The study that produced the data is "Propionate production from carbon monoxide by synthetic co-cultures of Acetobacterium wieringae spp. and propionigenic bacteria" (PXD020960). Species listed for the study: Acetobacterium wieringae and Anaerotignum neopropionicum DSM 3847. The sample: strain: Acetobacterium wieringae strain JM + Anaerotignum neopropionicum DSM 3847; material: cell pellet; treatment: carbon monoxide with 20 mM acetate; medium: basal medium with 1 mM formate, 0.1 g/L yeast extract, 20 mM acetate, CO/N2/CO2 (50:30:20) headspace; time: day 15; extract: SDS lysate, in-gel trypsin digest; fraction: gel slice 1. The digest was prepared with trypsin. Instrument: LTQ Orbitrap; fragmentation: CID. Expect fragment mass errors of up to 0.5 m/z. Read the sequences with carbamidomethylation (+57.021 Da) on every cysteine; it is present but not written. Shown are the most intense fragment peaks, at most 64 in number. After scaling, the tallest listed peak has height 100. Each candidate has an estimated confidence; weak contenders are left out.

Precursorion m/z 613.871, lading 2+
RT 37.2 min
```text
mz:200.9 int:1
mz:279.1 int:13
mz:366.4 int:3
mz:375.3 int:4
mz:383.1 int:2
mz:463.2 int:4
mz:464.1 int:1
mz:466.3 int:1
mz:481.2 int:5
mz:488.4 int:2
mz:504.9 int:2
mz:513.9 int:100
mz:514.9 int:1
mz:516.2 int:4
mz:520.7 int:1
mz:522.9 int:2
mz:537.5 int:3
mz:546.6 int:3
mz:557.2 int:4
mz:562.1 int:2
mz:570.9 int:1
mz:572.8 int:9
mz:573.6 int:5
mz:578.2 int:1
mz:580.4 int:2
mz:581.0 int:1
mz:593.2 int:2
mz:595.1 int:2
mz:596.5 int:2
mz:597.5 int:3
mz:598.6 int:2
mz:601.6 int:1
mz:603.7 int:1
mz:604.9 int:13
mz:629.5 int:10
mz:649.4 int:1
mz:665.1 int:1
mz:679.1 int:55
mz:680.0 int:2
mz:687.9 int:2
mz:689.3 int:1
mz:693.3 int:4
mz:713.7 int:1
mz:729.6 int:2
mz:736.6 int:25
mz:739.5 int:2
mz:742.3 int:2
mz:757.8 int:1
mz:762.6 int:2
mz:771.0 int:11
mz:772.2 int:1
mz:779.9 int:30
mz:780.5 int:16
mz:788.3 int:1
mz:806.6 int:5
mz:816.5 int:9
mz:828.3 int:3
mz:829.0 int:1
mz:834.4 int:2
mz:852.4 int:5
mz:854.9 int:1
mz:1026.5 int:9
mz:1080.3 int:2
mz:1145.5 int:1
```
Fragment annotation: 513.9: y9++; 604.9: prec-H2O++; 816.5: y7+; 1026.5: y9+; 852.4: b8+; 375.3: y3+; 557.2: y10++; 834.4: b8-H2O+
Peptide call: LSPISQILVEK
Estimated probability: 0.99
Chemical formula: C56H99N13O17
Calculated monoisotopic mass: 1225.7282 Da
Backbone bonds with an ion: 4 of 10